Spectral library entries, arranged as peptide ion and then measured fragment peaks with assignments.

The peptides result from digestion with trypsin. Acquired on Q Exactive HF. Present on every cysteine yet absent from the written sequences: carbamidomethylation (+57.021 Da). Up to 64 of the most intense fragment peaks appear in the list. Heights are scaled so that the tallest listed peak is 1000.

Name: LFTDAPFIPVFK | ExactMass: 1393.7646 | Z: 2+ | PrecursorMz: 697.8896
mz | abundance | Ion
101.072 | 30 | 
102.055 | 37 | 
104.053 | 29 | 
106.454 | 30 | 
120.081 | 838 | Imm-F
123.522 | 22 | 
129.102 | 151 | y1-H2O+
130.086 | 45 | y1-NH3+
134.336 | 21 | 
136.075 | 127 | 
139.042 | 27 | 
147.112 | 132 | y1+
155.117 | 33 | 
169.132 | 102 | internal-PV-CO
175.118 | 101 | 
183.149 | 23 | internal-IP-CO
187.071 | 33 | internal-DA
197.128 | 182 | internal-PV
201.122 | 28 | 
203.118 | 42 | 
211.145 | 22 | internal-IP
215.015 | 28 | 
215.139 | 33 | 
217.081 | 125 | internal-TD
217.132 | 127 | internal-PF-CO
231.113 | 35 | internal-FT-H2O
233.164 | 677 | a2+
245.129 | 198 | internal-PF
249.122 | 28 | internal-FT
261.159 | 247 | b2+
262.200 | 23 | 
269.124 | 25 | 
270.108 | 26 | internal-TDA-H2O
276.168 | 48 | y2-H2O+
288.117 | 136 | internal-TDA
294.181 | 301 | y2+
331.179 | 24 | 
341.583 | 23 | 
344.195 | 142 | b3-H2O+
346.137 | 53 | internal-FTD-H2O
358.211 | 96 | internal-PFI
362.203 | 42 | b3+
364.149 | 86 | internal-FTD
394.118 | 25 | 
401.198 | 25 | 
401.256 | 26 | 
417.176 | 24 | 
424.255 | 114 | y7++
435.187 | 27 | internal-FTDA
472.298 | 27 | y4-H2O+
485.344 | 24 | 
490.301 | 1000 | y4+
532.237 | 40 | 
554.337 | 28 | internal-PFIPV
578.936 | 22 | 
587.022 | 22 | 
603.386 | 45 | y5+
701.396 | 26 | internal-PFIPVF
703.374 | 53 | 
847.506 | 286 | y7+
918.541 | 28 | y8+
1087.881 | 27 | 
1134.613 | 36 | y10+
ID confidence: 0.99

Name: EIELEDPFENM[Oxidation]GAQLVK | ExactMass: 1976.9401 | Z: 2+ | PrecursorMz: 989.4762
mz | abundance | Ion
147.112 | 168 | y1+
197.128 | 546 | 
202.301 | 38 | 
215.139 | 1000 | a2+
217.133 | 56 | 
225.123 | 612 | b2-H2O+
229.120 | 41 | 
243.133 | 765 | b2+
245.074 | 76 | internal-ED
246.180 | 93 | y2+
259.092 | 50 | 
268.164 | 52 | 
326.169 | 69 | 
354.165 | 526 | b3-H2O+
358.161 | 67 | internal-LED
359.266 | 92 | y3+
372.176 | 573 | b3+
374.168 | 62 | internal-PFE
469.189 | 66 | 
485.259 | 47 | b4+
487.322 | 86 | y4+
488.214 | 49 | internal-PFEN
558.360 | 44 | y5+
603.242 | 43 | 
615.381 | 80 | y6+
616.813 | 46 | 
625.315 | 59 | y11++
698.421 | 64 | y7-CH4SO+
709.290 | 52 | 
735.308 | 43 | 
812.452 | 81 | y8-CH4SO+
813.475 | 48 | 
827.343 | 42 | 
844.367 | 42 | 
876.467 | 133 | y8+
891.362 | 59 | 
941.501 | 80 | y9-CH4SO+
952.427 | 42 | 
1005.481 | 87 | 
1103.536 | 42 | 
1153.552 | 47 | 
1185.625 | 469 | y11-CH4SO+
1249.627 | 410 | y11+
1300.644 | 178 | y12-CH4SO+
1364.653 | 62 | y12+
1366.618 | 53 | 
1911.715 | 52 | 
ID confidence: 0.99